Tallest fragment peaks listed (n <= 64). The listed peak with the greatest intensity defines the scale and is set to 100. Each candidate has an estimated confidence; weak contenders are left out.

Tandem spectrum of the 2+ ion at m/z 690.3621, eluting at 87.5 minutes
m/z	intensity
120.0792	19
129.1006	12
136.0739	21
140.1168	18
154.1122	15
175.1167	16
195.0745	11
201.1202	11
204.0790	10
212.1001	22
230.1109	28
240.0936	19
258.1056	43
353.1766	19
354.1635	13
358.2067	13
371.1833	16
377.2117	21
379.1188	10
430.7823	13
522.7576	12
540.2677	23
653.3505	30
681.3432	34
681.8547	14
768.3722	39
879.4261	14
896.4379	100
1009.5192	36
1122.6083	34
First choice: QELIQDLYTTR [99%]
Mods: none; Formula: C60H98N16O21; Mass error: +0.3 ppm; Backbone bonds with an ion: 8 of 10; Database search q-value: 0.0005; Measured neutral mass: 1378.710 Da
Peak annotations: 136.0739 [imm. Y], 175.1167 [y1], 230.1109 [a2], 240.0936 [b2-H2O], 258.1056 [b2], 353.1766 [b3-H2O], 354.1635 [b3-NH3], 371.1833 [b3], 377.2117 [y3], 540.2677 [y4], 653.3505 [y5], 681.3432 [prec-H2O++], 681.8547 [prec-NH3++], 768.3722 [y6], 879.4261 [y7-NH3], 896.4379 [y7], 1009.5192 [y8], 1122.6083 [y9]

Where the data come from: The sample: organism: Nicotiana benthamiana. For digestion, trypsin was used. Instrument: Orbitrap Exploris 480, HCD.